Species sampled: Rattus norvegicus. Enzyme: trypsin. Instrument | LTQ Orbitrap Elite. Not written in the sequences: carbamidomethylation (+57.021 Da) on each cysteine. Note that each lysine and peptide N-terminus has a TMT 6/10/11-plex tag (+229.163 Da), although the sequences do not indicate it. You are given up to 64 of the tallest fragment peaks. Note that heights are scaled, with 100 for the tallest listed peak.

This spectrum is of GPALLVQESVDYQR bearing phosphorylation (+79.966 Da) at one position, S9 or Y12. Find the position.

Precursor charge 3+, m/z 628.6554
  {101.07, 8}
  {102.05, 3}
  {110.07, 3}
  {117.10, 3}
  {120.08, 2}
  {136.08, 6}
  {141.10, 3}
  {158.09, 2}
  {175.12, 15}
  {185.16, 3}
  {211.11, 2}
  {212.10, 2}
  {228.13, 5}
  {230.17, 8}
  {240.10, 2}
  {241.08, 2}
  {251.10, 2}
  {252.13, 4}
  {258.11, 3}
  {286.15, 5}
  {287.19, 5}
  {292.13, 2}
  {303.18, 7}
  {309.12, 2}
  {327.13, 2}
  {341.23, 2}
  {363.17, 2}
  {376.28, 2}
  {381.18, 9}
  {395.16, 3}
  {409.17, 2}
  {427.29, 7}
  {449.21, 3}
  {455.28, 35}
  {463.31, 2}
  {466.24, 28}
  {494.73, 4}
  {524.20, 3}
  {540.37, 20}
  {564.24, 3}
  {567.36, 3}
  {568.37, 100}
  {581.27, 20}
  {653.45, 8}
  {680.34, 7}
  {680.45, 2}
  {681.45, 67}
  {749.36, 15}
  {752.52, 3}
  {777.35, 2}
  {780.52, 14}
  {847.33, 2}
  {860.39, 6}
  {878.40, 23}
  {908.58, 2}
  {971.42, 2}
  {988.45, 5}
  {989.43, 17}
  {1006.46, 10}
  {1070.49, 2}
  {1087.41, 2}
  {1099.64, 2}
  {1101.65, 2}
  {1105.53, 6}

Position of the modification: S9. Written out: GPALLVQES(ph)VDYQR. Ion evidence (y3 at 466.24, y4 at 581.27 and y5 at 680.34) fits S9, not Y12.

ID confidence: 0.99
Ions assigned: 175.12 = y1, 303.18 = y2, 466.24 = y3, 581.27 = y4, 680.34 = y5, 847.33 = y6, 287.19 = b1, 455.28 = b3, 568.37 = b4, 681.45 = b5, 780.52 = b6, 908.58 = b7, 158.09 = y1-NH3, 286.15 = y2-NH3, 449.21 = y3-NH3, 564.24 = y4-NH3, 749.36 = y6-H3PO4, 878.40 = y7-H3PO4, 1006.46 = y8-H3PO4, 1087.41 = y8-NH3, 1105.53 = y9-H3PO4, 427.29 = a3, 540.37 = a4, 653.45 = a5, 752.52 = a6, 228.13 = internal-VQ, 240.10 = internal-QE-H2O, 258.11 = internal-QE, 292.13 = internal-YQ, 101.07 = imm Q, 102.05 = imm E, 136.08 = imm Y, 230.17 = whole tag